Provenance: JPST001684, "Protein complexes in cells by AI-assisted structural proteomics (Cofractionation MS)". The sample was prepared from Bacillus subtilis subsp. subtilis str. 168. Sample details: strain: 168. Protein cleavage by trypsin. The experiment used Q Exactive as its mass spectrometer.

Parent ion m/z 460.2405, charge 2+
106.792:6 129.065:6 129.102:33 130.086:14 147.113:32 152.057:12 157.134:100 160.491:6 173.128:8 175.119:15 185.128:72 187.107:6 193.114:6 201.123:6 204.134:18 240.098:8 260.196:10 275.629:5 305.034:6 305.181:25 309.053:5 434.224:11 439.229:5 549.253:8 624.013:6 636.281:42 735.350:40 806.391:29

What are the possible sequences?
LAVSDETGK (prob. 0.99)

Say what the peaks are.
y1-18 at 129.10, y1-17 at 130.09, y1 at 147.11, a2 at 157.13, b2 at 185.13, y2-17 at 187.11, y2 at 204.13, y3 at 305.18, y4 at 434.22, y5 at 549.25, y6 at 636.28, y7 at 735.35, y8 at 806.39

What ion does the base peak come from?
The ion a2 gives the peak at m/z 157.134; it corresponds to the first 2 residues (LA), charge 1+, minus CO.

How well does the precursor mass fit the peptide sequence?
+0.7 ppm, based on a calculated m/z of 460.2402.